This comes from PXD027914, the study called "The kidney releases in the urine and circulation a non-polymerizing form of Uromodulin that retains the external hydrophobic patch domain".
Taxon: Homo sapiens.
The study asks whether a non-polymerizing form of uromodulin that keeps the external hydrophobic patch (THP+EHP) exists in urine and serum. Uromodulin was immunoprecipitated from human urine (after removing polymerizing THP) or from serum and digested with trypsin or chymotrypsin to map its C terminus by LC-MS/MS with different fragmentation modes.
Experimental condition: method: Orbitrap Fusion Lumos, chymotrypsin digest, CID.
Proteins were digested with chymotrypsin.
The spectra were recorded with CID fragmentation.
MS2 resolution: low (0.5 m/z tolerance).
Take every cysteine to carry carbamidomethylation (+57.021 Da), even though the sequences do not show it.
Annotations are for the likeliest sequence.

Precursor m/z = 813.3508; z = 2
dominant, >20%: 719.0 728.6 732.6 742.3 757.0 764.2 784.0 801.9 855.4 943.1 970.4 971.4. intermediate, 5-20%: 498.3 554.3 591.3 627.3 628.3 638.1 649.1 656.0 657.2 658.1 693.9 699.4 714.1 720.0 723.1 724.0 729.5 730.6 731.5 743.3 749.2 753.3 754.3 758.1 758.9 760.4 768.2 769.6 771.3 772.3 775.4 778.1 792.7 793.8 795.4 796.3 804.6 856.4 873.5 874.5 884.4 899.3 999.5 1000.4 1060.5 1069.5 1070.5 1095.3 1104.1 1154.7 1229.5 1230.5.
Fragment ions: {"498.3": "y3", "627.3": "y4", "742.3": "y5", "855.4": "y6", "970.4": "y7", "1069.5": "y8", "1229.5": "y9", "728.6": "y11²⁺", "757.0": "y12²⁺", "771.3": "b7", "884.4": "b8", "999.5": "b9", "753.3": "b7-H2O", "804.6": "precursor-H2O²⁺", "743.3": "y5 M+1", "772.3": "b7 M+1", "856.4": "y6 M+1", "971.4": "y7 M+1", "1000.4": "b9 M+1", "1070.5": "y8 M+1", "1230.5": "y9 M+1"}
Call: IGPECVDIDECRY
Estimated confidence: 99%
Alternative assignments: n/a
PTMs: only the fixed ones | Theoretical neutral mass: 1624.6861 Da | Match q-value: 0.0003 | Source protein: EGF-containing fibulin-like extracellular matrix protein 2 (EFEMP2, O95967) | Residues: 158-170 | Peptide ends: one end was not made by the enzyme | Order not shown by the fragments: P3-E4, C11-Y13